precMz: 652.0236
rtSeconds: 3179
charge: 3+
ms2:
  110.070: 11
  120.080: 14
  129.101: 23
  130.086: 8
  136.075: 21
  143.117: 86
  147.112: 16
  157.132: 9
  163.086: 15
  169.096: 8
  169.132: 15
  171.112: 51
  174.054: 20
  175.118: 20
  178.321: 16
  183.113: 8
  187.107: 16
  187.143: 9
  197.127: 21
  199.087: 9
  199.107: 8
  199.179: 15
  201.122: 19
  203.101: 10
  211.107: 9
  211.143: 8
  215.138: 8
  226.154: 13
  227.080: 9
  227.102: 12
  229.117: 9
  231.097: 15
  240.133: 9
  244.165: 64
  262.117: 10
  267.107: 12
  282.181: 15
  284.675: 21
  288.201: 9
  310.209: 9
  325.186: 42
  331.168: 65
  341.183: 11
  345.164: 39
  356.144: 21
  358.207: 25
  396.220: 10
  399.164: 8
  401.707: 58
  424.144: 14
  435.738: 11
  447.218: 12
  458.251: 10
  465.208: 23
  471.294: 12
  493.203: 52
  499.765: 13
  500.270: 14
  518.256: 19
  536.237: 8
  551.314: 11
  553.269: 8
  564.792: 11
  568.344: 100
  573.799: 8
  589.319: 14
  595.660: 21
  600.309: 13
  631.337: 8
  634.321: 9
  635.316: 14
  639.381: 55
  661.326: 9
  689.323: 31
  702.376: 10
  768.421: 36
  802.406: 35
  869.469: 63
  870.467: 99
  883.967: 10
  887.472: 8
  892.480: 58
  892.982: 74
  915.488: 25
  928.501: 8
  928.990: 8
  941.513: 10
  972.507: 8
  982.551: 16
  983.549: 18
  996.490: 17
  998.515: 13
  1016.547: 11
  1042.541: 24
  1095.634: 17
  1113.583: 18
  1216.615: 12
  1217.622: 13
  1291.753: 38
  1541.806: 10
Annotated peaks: [(568.344, "y5"), (143.117, "a2"), (892.982, "y16^2 iso1"), (244.165, "y2"), (869.469, "y8"), (892.480, "y16^2"), (639.381, "y6"), (493.203, "int. PEEH"), (171.112, "b2"), (325.186, "int. PLN"), (1291.753, "y12"), (768.421, "y7"), (689.323, "int. PEEHPV"), (358.207, "y3"), (129.101, "y1-H2O"), (284.675, "y5^2"), (356.144, "int. PEE"), (983.549, "y9 iso1"), (1095.634, "y10"), (982.551, "y9"), (147.112, "y1"), (282.181, "int. APL"), (226.154, "y2-H2O"), (471.294, "y4"), (551.314, "y5-NH3"), (341.183, "y3-NH3"), (110.070, "Imm-H"), (396.220, "int. APLN"), (883.967, "y16-NH3^2"), (310.209, "int. PVL"), (972.507, "b9"), (130.086, "y1-NH3")]
Putative IDs:
* VAPEEHPVLLTEAPLNPK - 0.99
Share of listed intensity explained: 48%
Bonds covered: 12 of 17
Residues the ladder does not order: V1-A2, P3-H6, P7-V8

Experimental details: Proteolytic enzyme: trypsin. Instrument of acquisition: Orbitrap Fusion Lumos.